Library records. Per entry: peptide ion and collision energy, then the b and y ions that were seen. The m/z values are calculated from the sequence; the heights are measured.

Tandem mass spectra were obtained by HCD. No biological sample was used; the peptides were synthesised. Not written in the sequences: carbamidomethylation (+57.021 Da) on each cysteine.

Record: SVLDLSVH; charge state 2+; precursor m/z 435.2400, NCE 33
pk 156.077 100 "y1"; pk 187.108 39 "b2"; pk 255.145 22 "y2";
pk 300.192 2 "b3"; pk 342.177 18 "y3"; pk 415.219 4 "b4";
pk 455.261 24 "y4"; pk 528.303 2 "b5"; pk 570.288 28 "y5";
pk 683.372 38 "y6"

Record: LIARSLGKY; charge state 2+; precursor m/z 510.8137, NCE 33
pk 182.081 34 "y1"; pk 227.175 25 "b2"; pk 310.176 15 "y2";
pk 367.198 10 "y3"; pk 397.730 4 "y7²⁺"; pk 420.277 10 "b8²⁺";
pk 454.272 12 "y8²⁺"; pk 541.346 16 "b5"; pk 567.314 3 "y5";
pk 654.430 35 "b6"; pk 711.451 87 "b7"; pk 723.415 6 "y6";
pk 794.452 100 "y7"; pk 839.546 47 "b8"; pk 907.536 26 "y8"

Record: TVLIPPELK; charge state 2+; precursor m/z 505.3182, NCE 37
pk 147.113 2 "y1"; pk 201.123 42 "b2"; pk 260.197 6 "y2";
pk 292.176 5 "y5²⁺"; pk 314.207 13 "b3"; pk 389.239 2 "y3";
pk 486.292 17 "y4"; pk 583.345 100 "y5"; pk 696.429 6 "y6";
pk 809.513 4 "y7"